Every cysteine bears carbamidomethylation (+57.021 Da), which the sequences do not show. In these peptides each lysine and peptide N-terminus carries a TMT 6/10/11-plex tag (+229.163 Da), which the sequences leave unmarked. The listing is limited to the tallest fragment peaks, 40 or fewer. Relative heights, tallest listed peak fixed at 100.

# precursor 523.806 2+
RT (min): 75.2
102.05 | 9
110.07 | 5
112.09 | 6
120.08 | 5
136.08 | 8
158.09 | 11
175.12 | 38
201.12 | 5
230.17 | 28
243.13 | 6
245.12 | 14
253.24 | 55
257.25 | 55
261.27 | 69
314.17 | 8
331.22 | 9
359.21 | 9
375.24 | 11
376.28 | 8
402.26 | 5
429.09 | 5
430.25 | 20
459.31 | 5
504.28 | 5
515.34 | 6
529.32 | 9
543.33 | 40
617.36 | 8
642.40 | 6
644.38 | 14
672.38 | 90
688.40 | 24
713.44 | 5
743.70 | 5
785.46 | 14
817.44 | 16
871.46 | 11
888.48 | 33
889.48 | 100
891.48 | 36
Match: EALEISR
Posterior probability: 0.99
Molecular formula: C42[13C]4H80N11[15N]O15
Theoretical neutral mass: 1045.5971 Da
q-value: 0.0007
Observed mass: 1045.597 Da
What each peak is: 175.12 = y1, 375.24 = y3, 504.28 = y4, 617.36 = y5, 688.40 = y6, 359.21 = b1, 430.25 = b2, 543.33 = b3, 672.38 = b4, 785.46 = b5, 158.09 = y1-NH3, 245.12 = y2-NH3, 331.22 = a1, 402.26 = a2, 515.34 = a3, 644.38 = a4, 314.17 = ALE internal, 102.05 = E immonium, 112.09 = R-NH3 immonium, 230.17 = whole tag

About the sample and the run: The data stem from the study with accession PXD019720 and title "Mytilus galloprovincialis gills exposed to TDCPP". Biological source: Mytilus galloprovincialis. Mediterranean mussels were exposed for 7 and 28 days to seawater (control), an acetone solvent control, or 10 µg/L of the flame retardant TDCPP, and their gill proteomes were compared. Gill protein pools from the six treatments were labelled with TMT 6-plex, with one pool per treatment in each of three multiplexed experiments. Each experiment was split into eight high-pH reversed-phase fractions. Recorded for this sample: run type: fraction series; material: gills; mixed conditions: control, solvent control (acetone) and TDCPP 10 µg/L at 7 and 28 days; extract: high pH reversed-phase peptide fraction; fraction: fraction 1. Cleaved with trypsin. Instrument for these spectra: LTQ Orbitrap Elite.